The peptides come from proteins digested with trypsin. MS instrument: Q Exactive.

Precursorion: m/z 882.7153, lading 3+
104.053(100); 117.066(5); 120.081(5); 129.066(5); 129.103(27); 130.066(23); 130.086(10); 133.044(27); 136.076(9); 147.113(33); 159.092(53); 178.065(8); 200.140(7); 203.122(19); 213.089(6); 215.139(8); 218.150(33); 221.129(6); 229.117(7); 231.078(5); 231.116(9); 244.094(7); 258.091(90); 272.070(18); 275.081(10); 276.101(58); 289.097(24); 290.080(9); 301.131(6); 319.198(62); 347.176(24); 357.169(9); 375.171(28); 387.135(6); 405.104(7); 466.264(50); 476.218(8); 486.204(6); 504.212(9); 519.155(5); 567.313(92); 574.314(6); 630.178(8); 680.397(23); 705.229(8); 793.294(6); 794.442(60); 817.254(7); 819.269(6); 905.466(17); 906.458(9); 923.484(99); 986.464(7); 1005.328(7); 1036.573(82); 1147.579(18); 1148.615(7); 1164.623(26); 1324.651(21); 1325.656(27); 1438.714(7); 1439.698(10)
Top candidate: none found
Neutral mass: 2645.124 Da